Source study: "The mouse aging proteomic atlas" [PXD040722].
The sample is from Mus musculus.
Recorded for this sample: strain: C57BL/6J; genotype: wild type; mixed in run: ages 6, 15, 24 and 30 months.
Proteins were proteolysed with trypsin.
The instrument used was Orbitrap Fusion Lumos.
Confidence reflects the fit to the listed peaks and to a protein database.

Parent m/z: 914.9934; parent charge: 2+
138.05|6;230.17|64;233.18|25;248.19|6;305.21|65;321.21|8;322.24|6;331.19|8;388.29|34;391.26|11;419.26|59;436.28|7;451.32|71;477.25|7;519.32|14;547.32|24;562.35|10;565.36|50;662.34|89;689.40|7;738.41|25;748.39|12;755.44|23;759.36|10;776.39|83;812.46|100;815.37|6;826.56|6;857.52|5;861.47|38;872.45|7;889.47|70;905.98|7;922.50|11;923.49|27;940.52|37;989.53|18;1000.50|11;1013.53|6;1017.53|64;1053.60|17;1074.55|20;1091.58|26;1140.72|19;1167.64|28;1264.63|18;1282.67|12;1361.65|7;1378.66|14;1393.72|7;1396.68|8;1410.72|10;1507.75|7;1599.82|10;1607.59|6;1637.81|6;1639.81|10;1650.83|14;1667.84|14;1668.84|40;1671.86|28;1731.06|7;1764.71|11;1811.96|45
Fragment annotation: 451.32 [y1+]; 565.36 [y2+]; 755.44 [y3+]; 812.46 [y4+]; 940.52 [y5+]; 1053.60 [y6+]; 1167.64 [y7+]; 1282.67 [y8+]; 1410.72 [y9+]; 419.26 [b1+]; 547.32 [b2+]; 662.34 [b3+]; 776.39 [b4+]; 889.47 [b5+]; 1017.53 [b6+]; 1074.55 [b7+]; 1264.63 [b8+]; 1378.66 [b9+]; 738.41 [y3-NH3+]; 923.49 [y5-NH3+]; 1393.72 [y9-NH3+]; 759.36 [b4-NH3+]; 872.45 [b5-NH3+]; 1000.50 [b6-NH3+]; 1361.65 [b9-NH3+]; 391.26 [a1+]; 519.32 [a2+]; 748.39 [a4+]; 861.47 [a5+]; 989.53 [a6+]; 305.21 [intact tag]
Sequence: (tmtpro)-NQDNLQGW(kyn)NK(tmtpro)
Match probability: 0.90
PTMs: a TMTpro tag on the N-terminus, oxidation to kynurenine on W8 and a TMTpro tag on K10
Theoretical neutral mass: 1827.9725 Da
Mass error: -0.1 ppm
Intensity explained: 68%
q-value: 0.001
Protein: UMP-CMP kinase (Cmpk1, Q9DBP5)
Residues: 97-106
Species: Mus musculus
Measured neutral mass: 1827.972 Da
Residues whose order the peaks leave open: none